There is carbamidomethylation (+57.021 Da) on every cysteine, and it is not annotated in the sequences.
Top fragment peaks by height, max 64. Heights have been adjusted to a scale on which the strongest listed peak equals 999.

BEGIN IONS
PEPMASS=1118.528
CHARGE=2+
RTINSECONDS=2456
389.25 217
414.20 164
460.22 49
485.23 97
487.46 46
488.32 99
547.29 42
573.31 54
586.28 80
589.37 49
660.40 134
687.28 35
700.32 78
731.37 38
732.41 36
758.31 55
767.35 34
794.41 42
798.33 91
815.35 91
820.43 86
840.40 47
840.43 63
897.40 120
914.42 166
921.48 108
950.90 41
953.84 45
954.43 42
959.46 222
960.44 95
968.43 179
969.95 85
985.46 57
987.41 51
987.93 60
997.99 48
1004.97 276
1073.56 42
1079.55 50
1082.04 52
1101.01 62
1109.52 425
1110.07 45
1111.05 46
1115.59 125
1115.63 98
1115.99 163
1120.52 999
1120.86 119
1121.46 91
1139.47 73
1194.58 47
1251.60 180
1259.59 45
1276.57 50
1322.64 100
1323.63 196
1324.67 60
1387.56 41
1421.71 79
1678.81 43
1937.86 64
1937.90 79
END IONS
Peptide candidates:
  QVAN(deam)ATNDVAGDGTTCATVLTR: confident
Modified residues: deamidation on N4
Chemical formula: C89H150N28O37S
Calculated mass: 2235.0437 Da
Bonds covered: 17 of 21
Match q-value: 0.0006
Measured neutral mass: 2235.041 Da
Residues whose order the peaks leave open: Q1-V2, G13-T14, L20-R22
Ions assigned: 389.25 -> y3, 414.20 -> b4, 485.23 -> b5, 488.32 -> y4, 586.28 -> b6, 589.37 -> y5, 660.40 -> y6, 700.32 -> b7, 798.33 -> b8-17, 815.35 -> b8, 820.43 -> y7, 897.40 -> b9-17, 914.42 -> b9, 921.48 -> y8, 960.44 -> y19-18(2+), 968.43 -> b10-17, 985.46 -> b10, 1004.97 -> y20(2+), 1079.55 -> y10, 1109.52 -> precursor-18(2+), 1194.58 -> y11, 1251.60 -> y12, 1322.64 -> y13, 1421.71 -> y14, 1937.90 -> y19

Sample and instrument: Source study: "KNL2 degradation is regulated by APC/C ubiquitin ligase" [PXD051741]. The material is from Arabidopsis thaliana. Recorded for this sample: extract: IgG bead affinity purification, in-gel tryptic digest. Enzyme: trypsin. Spectra from maXis.